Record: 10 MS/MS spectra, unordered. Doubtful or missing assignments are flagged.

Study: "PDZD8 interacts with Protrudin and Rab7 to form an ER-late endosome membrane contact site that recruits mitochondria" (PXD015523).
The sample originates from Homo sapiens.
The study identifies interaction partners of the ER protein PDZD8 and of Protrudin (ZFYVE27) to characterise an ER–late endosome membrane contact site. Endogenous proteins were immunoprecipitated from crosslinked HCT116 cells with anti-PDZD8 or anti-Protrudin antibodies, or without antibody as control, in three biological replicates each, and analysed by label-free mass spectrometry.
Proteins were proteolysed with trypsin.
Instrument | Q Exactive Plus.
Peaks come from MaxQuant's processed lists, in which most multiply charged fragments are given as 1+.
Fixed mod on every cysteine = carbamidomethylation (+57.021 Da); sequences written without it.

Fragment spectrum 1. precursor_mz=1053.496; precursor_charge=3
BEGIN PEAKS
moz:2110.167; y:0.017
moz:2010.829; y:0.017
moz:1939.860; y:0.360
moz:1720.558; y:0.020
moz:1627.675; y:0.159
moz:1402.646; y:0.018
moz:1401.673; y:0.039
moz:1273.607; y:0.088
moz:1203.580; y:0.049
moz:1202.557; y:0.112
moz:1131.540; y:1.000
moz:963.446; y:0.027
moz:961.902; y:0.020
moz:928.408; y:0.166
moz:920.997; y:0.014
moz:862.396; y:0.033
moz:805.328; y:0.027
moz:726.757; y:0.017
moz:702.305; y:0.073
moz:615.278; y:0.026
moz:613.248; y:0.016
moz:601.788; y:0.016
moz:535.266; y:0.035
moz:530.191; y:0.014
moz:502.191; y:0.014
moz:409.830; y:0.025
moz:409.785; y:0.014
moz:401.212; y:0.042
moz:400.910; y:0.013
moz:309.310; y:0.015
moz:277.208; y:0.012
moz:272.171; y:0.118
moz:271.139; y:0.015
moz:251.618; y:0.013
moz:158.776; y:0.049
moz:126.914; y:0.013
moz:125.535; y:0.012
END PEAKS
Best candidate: IPSDMASPEP(ox)EGSQNSLQAAPATTSSWEPR at M+1
Confidence: 75%
Other contenders: IPSDMASP(ox)EPEGSQNSLQAAPATTSSWEPR at M+1 (5%); IPSDM(ox)ASPEPEGSQNSLQAAPATTSSWEPR at M+1 (5%)
The site of the modification is ambiguous.
Measured neutral mass: 3157.466 Da (M+1 peak)
Identified fragments, assuming the first: {"y10+": 1131.540, "b9+": 928.408, "y2+": 272.171, "y11+": 1202.557, "y12+": 1273.607, "b7+": 702.305, "y3+": 401.212, "y13+": 1401.673, "y7+": 862.396, "y8+": 963.446, "b6+": 615.278, "y11++": 601.788, "int(QAA)": 271.139, "int(PSDMA)": 502.191}

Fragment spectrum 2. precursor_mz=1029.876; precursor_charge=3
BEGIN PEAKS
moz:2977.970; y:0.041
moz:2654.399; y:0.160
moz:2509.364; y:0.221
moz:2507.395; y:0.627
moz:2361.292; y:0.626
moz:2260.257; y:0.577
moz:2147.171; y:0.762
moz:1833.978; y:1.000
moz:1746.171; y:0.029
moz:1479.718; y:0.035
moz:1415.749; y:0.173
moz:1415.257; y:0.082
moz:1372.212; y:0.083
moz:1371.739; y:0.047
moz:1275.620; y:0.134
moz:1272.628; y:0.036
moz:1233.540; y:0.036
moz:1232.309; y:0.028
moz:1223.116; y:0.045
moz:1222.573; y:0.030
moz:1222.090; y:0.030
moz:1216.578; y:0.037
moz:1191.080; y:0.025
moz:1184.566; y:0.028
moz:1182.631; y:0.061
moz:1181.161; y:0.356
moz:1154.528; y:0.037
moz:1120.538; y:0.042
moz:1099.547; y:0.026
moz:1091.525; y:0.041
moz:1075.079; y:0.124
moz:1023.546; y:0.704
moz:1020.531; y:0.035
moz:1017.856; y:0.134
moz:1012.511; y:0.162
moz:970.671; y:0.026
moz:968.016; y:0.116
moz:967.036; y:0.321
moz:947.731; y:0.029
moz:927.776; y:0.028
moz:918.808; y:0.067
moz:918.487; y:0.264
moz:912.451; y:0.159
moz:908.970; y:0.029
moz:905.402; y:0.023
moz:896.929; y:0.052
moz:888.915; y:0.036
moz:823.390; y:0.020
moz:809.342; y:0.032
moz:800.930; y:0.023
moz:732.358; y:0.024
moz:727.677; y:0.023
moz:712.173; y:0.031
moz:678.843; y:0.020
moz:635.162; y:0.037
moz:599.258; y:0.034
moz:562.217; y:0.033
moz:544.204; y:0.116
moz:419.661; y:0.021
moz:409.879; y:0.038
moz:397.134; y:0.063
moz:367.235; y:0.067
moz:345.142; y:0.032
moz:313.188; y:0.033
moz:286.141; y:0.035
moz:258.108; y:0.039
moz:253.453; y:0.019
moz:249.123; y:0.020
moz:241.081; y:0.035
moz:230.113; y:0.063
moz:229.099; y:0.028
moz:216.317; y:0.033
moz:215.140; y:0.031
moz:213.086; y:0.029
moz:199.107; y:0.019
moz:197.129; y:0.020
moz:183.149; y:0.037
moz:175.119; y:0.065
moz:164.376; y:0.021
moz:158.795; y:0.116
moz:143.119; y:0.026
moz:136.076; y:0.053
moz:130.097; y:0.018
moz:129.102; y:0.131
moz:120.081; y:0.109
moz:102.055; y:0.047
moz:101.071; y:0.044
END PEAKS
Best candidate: QESSFFTLTIVPHGYTEVANIPVARPGR at M+1
Confidence: 90%
Molecular formula: C140H216N38O41 | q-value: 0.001 | Measured neutral mass: 3086.606 Da (M+1 peak)
Identified fragments: {"y17+": 1833.978, "y20+": 2147.171, "y22+": 2361.292, "y21+": 2260.257, "y22++": 1181.161, "y18++": 967.036, "y26++ M+1": 1415.749, "F immonium": 120.081, "y26++": 1415.257, "y1+": 175.119, "a2+": 230.113, "Y immonium": 136.076, "E immonium": 102.055, "y25++": 1371.739, "a1+": 101.071, "b2+": 258.108, "b2-NH3+": 241.081, "b5-NH3+": 562.217, "b7-H2O+": 809.342, "b3+": 345.142, "int(TL)": 215.140, "y17-NH3++": 908.970, "int(VP)": 197.129, "int(FT)": 249.123}

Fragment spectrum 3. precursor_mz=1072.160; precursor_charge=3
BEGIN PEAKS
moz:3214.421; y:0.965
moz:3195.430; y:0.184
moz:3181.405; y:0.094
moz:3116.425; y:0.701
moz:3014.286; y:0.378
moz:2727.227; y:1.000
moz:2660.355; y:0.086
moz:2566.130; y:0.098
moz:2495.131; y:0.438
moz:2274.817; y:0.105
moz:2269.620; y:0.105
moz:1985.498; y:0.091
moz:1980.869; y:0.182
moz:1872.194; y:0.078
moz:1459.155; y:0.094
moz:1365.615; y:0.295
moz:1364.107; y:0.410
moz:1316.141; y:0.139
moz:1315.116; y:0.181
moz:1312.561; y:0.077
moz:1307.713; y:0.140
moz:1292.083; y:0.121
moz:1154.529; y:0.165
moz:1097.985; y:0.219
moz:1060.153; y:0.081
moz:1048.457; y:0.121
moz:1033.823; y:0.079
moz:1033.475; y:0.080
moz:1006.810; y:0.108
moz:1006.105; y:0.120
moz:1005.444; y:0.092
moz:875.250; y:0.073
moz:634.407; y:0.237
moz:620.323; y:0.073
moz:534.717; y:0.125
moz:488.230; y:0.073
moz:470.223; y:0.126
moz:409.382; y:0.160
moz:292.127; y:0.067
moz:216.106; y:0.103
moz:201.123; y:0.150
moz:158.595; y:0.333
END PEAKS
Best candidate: VTGTEGSSSTLVDY(ph)TSTSSTGGSPVRKSEEK
Confidence: 65%
Other contenders: VTGTEGSSSTLVDYTSTSSTGGS(ph)PVRKSEEK (10%)
The site of the modification is ambiguous.
Measured neutral mass: 3213.458 Da
Identified fragments, assuming the first: {"y26+": 2727.227, "precursor+": 3214.421, "y26++": 1364.107, "y29+": 3014.286, "y20++": 1097.985, "y18+": 1980.869, "y21++": 1154.529, "b2+": 201.123, "b5-H2O+": 470.223, "y24++": 1292.083, "y19++": 1048.457, "y24-NH3+": 2566.130, "y29+++": 1005.444, "y5+": 620.323, "b5+": 488.230}

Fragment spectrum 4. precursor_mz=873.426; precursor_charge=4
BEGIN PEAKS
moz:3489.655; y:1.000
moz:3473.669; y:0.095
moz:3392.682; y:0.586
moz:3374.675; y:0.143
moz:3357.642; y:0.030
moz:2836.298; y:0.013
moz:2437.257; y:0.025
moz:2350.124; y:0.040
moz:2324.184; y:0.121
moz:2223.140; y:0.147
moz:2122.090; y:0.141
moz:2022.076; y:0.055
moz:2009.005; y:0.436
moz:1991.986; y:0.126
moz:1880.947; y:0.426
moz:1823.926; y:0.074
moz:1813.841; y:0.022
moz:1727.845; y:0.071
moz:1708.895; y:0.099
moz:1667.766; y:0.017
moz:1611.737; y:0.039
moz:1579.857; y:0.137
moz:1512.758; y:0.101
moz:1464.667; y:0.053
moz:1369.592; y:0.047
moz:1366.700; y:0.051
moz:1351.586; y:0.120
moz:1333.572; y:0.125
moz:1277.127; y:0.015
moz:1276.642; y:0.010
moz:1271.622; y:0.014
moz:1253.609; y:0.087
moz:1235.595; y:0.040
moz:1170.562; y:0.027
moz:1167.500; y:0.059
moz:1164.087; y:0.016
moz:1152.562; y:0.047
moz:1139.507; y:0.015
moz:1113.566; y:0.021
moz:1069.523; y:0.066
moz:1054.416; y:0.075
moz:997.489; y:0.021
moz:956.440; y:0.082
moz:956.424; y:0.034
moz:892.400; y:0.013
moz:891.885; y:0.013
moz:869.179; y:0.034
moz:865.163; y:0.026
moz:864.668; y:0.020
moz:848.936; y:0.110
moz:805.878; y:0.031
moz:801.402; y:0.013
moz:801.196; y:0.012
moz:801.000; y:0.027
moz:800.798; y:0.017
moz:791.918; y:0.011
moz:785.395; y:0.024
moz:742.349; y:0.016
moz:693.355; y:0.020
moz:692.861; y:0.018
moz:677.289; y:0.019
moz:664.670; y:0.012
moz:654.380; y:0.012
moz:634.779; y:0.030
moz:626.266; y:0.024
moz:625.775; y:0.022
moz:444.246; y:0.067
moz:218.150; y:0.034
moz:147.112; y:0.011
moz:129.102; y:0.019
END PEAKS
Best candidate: LRSFS(ph)MHDLTTIQGDEPVGQRPYQPLPEAK
Confidence: 45%
Other contenders: LRS(ph)FSMHDLTTIQGDEPVGQRPYQPLPEAK (40%)
The site of the modification is ambiguous.
Measured neutral mass: 3489.675 Da
Identified fragments, assuming the first: {"y18+": 2009.005, "y17+": 1880.947, "y20+": 2223.140, "y19+": 2122.090, "y14+": 1579.857, "y18-NH3+": 1991.986, "y21+": 2324.184, "b11-H2O+": 1351.586, "precursor-H3PO4++++": 848.936, "b13-H3PO4+": 1512.758, "y15+": 1708.895, "b8-H3PO4+": 956.440, "b8+": 1054.416, "y16+": 1823.926, "y4+": 444.246, "b9-H3PO4+": 1069.523, "b9+": 1167.500, "b12-H2O+": 1464.667, "y12-NH3+": 1366.700, "b11+": 1369.592, "y2+": 218.150, "b16++": 956.424, "b13++": 805.878, "b10++": 634.779, "b10-H3PO4+": 1170.562, "y22+": 2437.257, "b14-H3PO4++": 785.395, "b10-NH3++": 626.266, "b10-H2O++": 625.775, "b16-H3PO4+": 1813.841, "y1-H2O+": 129.102, "b12-H3PO4++": 692.861, "b14+": 1667.766, "a9+": 1139.507, "b11-H3PO4+": 1271.622, "y6+": 654.380, "y1+": 147.112, "y23++": 1276.642}

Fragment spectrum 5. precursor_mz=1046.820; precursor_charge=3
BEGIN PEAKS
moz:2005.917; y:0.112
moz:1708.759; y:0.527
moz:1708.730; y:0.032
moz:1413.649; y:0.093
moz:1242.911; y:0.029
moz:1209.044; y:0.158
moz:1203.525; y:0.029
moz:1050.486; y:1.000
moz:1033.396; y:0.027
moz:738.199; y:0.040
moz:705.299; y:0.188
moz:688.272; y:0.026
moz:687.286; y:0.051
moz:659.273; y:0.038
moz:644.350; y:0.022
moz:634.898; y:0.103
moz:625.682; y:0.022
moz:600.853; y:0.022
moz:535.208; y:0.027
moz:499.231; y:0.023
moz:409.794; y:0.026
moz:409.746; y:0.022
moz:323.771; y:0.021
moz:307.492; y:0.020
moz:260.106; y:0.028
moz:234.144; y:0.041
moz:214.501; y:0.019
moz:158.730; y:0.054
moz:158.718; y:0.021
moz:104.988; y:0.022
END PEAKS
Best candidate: MQPNSFPW(ox)QSPLPCSNSLPATCTTGQSK at M+1
Confidence: 45%
Other contenders: MQPNSFPWQSP(ox)LPCSNSLPATCTTGQSK at M+1 (10%)
The site of the modification is ambiguous.
Measured neutral mass: 3137.438 Da (M+1 peak)
Identified fragments, assuming the first: {"y10+": 1050.486, "y16+": 1708.759, "b6+": 705.299, "y19+": 2005.917, "b6-H2O+": 687.286, "y2+": 234.144, "b2+": 260.106, "b6-NH3+": 688.272}

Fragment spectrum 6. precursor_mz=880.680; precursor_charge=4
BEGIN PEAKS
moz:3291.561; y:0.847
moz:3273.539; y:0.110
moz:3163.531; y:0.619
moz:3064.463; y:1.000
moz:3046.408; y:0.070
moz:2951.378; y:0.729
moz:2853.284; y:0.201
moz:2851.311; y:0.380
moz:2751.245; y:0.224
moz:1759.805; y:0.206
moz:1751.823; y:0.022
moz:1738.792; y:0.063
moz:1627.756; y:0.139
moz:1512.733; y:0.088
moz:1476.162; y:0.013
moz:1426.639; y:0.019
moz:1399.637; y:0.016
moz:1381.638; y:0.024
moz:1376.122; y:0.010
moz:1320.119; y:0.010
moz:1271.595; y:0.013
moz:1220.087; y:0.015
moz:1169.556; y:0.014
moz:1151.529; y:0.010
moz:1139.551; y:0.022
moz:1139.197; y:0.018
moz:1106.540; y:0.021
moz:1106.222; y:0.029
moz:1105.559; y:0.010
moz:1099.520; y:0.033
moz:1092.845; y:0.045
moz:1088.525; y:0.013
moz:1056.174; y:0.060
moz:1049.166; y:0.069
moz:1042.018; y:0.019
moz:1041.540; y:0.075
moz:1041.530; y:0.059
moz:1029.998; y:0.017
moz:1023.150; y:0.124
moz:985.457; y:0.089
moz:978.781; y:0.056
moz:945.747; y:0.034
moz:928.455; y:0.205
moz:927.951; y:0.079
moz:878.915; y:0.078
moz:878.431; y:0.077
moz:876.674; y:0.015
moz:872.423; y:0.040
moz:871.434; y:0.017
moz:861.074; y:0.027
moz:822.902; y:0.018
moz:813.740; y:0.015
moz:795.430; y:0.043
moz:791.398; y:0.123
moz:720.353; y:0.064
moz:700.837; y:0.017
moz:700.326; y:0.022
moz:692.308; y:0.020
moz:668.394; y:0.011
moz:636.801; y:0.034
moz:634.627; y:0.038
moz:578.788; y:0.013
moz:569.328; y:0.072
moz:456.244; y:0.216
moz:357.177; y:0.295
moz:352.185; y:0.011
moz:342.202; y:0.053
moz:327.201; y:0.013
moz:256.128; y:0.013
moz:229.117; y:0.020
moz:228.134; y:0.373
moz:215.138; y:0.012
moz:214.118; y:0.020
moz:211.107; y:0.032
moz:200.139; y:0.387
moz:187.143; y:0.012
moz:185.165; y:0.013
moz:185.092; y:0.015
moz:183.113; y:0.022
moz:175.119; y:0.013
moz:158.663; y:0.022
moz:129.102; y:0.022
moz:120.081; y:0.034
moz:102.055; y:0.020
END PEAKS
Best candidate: NLEVIVTNGYDKDGFVQDIQN(deam)DIHASSSLNGR
Confidence: 95%
Molecular formula: C150H235N43O55 | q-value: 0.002 | Measured neutral mass: 3518.691 Da
Identified fragments: {"y28+": 3064.463, "y27+": 2951.378, "y29+": 3163.531, "a2+": 200.139, "b2+": 228.134, "b3+": 357.177, "y25+": 2751.245, "b4+": 456.244, "y9+": 928.455, "y15+": 1627.756, "y8+": 791.398, "y14+": 1512.733, "y17++": 927.951, "y16++": 878.431, "y10+": 1041.540, "b5+": 569.328, "y28-H2O+": 3046.408, "y7+": 720.353, "y16-NH3+": 1738.792, "int(LEV)": 342.202, "F immonium": 120.081, "b2-NH3+": 211.107, "y13-H2O+": 1381.638, "y13++": 700.326, "y11-NH3+": 1139.551, "E immonium": 102.055, "int(EV)": 229.117, "y26++": 1426.639, "y19++": 1029.998, "y13+": 1399.637, "y12+": 1271.595, "y1+": 175.119, "y11++": 578.788, "b6+": 668.394, "y25++": 1376.122}

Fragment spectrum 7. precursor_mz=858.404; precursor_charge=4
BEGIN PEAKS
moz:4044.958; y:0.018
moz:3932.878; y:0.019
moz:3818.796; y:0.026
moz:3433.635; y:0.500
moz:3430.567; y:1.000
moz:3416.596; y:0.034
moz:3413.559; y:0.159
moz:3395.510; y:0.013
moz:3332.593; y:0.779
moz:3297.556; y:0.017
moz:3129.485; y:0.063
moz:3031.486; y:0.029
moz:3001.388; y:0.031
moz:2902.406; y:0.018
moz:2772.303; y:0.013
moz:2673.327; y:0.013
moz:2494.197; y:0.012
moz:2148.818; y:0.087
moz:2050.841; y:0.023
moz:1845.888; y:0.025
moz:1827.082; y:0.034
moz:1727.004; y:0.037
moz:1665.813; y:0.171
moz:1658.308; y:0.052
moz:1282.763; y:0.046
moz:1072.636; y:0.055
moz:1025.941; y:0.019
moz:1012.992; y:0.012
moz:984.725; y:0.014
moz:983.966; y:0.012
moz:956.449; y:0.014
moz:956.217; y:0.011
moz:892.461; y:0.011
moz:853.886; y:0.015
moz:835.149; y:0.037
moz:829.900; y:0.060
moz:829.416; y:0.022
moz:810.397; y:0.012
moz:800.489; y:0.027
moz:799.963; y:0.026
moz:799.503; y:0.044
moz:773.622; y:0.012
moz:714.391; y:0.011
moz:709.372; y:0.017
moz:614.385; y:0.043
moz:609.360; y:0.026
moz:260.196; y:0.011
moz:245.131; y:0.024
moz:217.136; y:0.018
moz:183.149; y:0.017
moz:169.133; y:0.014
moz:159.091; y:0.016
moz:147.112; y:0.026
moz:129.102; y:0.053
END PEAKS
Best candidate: WDKDDFES(ph)EEEDVKSTQPISSVGKPASVIK
Confidence: 70%
Measured neutral mass: 3429.587 Da
Identified fragments: {"precursor+": 3430.567, "b17+": 2148.818, "y28+": 3129.485, "y11+": 1072.636, "y1-H2O+": 129.102, "y13+": 1282.763, "y8+": 799.503, "y6+": 614.385, "y17+": 1727.004, "y27+": 3001.388, "y28-H3PO4+": 3031.486, "y16++": 799.963, "y18+++": 609.360, "y1+": 147.112, "b17-H3PO4+": 2050.841, "W immonium": 159.091, "y25-H3PO4+": 2673.327, "y2+": 260.196}

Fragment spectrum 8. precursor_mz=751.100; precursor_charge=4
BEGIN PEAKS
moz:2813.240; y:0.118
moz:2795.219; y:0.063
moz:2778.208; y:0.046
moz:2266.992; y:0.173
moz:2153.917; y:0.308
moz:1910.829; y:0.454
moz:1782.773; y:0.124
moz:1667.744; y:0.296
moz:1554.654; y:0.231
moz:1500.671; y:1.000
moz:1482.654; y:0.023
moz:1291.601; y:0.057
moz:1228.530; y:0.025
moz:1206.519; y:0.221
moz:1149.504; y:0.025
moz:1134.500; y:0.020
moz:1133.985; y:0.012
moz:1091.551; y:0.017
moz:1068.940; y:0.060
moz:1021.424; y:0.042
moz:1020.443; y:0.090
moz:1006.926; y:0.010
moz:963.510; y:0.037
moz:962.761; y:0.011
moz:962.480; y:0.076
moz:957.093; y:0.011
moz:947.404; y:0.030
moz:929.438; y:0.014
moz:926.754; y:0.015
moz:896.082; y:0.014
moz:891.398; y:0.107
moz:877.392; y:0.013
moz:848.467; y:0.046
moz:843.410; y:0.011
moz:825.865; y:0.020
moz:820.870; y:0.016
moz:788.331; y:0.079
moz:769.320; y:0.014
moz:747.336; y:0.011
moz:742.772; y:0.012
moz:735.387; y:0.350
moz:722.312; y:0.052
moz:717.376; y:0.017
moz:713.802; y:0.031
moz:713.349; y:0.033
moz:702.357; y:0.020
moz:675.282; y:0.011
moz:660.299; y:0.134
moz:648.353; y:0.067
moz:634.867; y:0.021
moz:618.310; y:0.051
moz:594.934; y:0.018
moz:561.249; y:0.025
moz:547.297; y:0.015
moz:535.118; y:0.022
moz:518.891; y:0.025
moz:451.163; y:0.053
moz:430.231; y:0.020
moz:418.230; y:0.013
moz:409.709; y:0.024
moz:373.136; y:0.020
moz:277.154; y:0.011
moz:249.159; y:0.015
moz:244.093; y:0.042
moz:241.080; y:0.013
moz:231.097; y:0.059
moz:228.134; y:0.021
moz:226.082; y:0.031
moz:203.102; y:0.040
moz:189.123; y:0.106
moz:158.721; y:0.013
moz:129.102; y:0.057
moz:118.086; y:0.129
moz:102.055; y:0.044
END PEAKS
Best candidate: TEENKIQHN(deam)GNCQLNEENLSTKTEAV
Confidence: 75%
Other contenders: TEENKIQHNGN(deam)CQLNEENLSTKTEAV (15%)
The site of the modification is ambiguous.
Measured neutral mass: 3000.371 Da
Identified fragments, assuming the first: {"b16+": 1910.829, "y7+": 735.387, "b18+": 2153.917, "b14+": 1667.744, "b13+": 1554.654, "b19+": 2266.992, "y1+": 118.086, "b24+": 2813.240, "b15++": 891.398, "y2+": 189.123, "b17++": 1020.443, "b8-H2O+": 962.480, "y6+": 648.353, "b24-H2O+": 2795.219, "b18-NH3++": 1068.940, "b2+": 231.097, "y8+": 848.467, "E immonium": 102.055, "int(EN)": 244.093, "a2+": 203.102, "int(EN-H2O)": 226.082, "b12++": 713.802, "b16-NH3++": 947.404, "b13+++": 518.891, "int(LN)": 228.134, "b14-NH3++": 825.865, "int(KTEA)": 430.231, "b10-H2O+": 1134.500, "int(EEN)": 373.136, "y10+": 1091.551, "y7-H2O+": 717.376, "b13-NH3++": 769.320, "int(STKT)": 418.230, "b19++": 1133.985, "b7+": 843.410}

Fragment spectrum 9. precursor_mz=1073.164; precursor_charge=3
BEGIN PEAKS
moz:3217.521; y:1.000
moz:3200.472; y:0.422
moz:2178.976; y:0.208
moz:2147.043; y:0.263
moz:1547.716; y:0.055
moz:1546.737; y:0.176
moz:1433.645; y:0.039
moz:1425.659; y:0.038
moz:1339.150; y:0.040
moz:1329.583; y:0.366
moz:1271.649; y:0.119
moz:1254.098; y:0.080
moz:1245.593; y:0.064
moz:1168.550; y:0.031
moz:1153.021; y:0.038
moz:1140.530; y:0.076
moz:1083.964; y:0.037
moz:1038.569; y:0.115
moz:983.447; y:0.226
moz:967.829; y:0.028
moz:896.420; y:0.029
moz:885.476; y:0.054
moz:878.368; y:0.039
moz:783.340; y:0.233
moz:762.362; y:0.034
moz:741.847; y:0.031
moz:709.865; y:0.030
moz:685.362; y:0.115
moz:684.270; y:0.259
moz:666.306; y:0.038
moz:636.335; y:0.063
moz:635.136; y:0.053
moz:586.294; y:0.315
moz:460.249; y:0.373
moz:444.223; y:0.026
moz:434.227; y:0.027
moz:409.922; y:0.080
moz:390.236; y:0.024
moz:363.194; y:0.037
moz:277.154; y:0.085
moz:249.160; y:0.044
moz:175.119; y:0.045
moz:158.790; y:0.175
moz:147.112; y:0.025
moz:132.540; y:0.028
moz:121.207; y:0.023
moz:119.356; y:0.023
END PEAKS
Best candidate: IYLEENPEKSETIQDTDTQSLVGS(ph)PSTR
Confidence: 90%
Molecular formula: C132H214N35O56P | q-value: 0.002 | Measured neutral mass: 3216.470 Da
Identified fragments: {"y4+": 460.249, "y6-H3PO4+": 586.294, "y6+": 684.270, "y7+": 783.340, "y9+": 983.447, "b13+": 1546.737, "y7-H3PO4+": 685.362, "b2+": 277.154, "y9-H3PO4+": 885.476, "y1+": 175.119, "a2+": 249.160, "b20-NH3++": 1153.021, "y3+": 363.194, "b6+": 762.362, "y8+": 896.420, "b3+": 390.236}

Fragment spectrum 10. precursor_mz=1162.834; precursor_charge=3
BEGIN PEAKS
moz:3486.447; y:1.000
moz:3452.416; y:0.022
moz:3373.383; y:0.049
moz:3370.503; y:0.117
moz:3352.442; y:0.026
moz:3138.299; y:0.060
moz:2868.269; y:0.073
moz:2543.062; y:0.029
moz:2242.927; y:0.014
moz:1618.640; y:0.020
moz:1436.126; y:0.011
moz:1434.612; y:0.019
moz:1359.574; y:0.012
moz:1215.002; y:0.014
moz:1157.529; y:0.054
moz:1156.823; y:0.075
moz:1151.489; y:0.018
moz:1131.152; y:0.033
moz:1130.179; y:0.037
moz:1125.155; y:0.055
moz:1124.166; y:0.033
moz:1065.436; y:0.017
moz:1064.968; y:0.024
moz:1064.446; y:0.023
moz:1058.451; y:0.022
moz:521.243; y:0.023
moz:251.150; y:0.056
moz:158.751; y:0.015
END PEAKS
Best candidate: LHS(ph)SNPNLSTLDFGEEKNYSDGSETSSEFSK
Confidence: 30%
Other contenders: LHSS(ph)NPNLSTLDFGEEKNYSDGSETSSEFSK (20%)
The site of the modification is ambiguous.
Measured neutral mass: 3485.480 Da
Identified fragments, assuming the first: {"precursor+": 3486.447, "precursor-H2O+++": 1156.823, "y26+": 2868.269, "y29-H3PO4+": 3138.299, "b2+": 251.150, "y30+": 3373.383, "precursor-H3PO4+++": 1130.179, "b5-H3PO4+": 521.243, "y19++": 1064.446, "y10+": 1058.451, "b29-NH3++": 1618.640, "y26++": 1434.612, "y20+": 2242.927, "b21++": 1215.002, "b12+": 1359.574}